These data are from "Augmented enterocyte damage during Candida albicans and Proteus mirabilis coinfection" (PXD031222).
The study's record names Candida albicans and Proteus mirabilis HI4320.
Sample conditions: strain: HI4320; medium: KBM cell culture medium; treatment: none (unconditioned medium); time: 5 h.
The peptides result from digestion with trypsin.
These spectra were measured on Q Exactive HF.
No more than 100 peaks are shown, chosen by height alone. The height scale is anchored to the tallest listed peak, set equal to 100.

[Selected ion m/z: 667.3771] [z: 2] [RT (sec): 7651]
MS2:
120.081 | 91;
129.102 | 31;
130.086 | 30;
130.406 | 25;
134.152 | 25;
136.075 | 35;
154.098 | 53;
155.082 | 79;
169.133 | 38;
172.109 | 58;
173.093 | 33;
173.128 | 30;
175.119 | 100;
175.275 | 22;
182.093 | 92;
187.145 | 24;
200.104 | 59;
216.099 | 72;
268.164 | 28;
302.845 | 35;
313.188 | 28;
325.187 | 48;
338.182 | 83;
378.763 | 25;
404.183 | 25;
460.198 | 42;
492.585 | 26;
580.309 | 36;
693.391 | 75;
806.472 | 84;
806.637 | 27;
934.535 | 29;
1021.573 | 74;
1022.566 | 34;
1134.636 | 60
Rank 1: QALSQLILEYR
Conf.: 99%
Other candidates: none found
PTMs: none
Formula: C60H100N16O18
Theoretical neutral mass: 1332.7402 Da
Precursor mass error: -0.4 ppm
Explained intensity: 53%
Bond coverage: 8 of 10
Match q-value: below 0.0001
Precursor neutral mass: 1332.740 Da
Order not shown by the fragments: Q1-A2, L8-E9
Fragment assignments: y1 at 175.119, b2-H2O at 182.093, y6 at 806.472, y2 at 338.182, y5 at 693.391, y8 at 1021.573, internal SQ at 216.099, y9 at 1134.636, b2 at 200.104, a2 at 172.109, y4 at 580.309, immonium Y at 136.075, y7 at 934.535, b3 at 313.188